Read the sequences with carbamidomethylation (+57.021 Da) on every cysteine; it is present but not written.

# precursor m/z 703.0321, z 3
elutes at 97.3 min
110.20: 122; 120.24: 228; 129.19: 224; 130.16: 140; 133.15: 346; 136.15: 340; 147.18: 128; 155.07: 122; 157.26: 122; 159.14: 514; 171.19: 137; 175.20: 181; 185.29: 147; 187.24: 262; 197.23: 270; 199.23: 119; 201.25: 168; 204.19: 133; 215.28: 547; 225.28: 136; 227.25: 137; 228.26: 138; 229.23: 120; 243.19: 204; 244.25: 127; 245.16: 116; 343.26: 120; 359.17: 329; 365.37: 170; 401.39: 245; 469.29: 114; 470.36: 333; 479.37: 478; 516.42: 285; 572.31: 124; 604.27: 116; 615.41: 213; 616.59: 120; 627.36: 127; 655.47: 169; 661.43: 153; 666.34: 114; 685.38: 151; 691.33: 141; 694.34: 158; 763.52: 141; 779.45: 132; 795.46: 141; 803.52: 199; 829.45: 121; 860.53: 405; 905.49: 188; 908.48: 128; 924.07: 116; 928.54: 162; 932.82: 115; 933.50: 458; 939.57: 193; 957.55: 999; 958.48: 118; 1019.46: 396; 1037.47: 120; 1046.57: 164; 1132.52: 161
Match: ELEDWLHNLPGTSVDILR 99%
Chemical formula: C94H147N25O30 | Monoisotopic mass: 2106.0746 Da | Bond coverage: 10 of 17 | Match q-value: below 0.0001 | Neutral mass: 2106.074 Da | Order taken from the database: E1-L2, E3-L6, H7-N8, T12-S13
Peak annotations: y9 = 957.55, a2 = 215.28, imm W = 159.14, y9^2+ = 479.37, y8 = 860.53, b8-18 = 1019.46, y9-18^2+ = 470.36, y4 = 516.42, y3 = 401.39, y5 = 615.41, b2 = 243.19, y7 = 803.52, y9-18 = 939.57, b7-18 = 905.49, y1 = 175.20, y3^2+ = 201.25, b12-18^2+ = 694.34, y12^2+ = 661.43, imm H = 110.20, b8 = 1037.47, y9 13C = 958.48, b4-18 = 469.29

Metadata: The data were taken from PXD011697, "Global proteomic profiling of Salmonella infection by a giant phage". The sample derives from Salmonella phage SPN3US. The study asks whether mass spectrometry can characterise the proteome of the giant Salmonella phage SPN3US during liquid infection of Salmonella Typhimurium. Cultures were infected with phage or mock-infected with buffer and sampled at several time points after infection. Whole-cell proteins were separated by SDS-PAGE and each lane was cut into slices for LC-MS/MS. The sample: material: cells; medium: M9CA medium with glucose. Cleaved with trypsin. MS instrument: Orbitrap Fusion Lumos. MS2 resolution: low (0.5 m/z tolerance).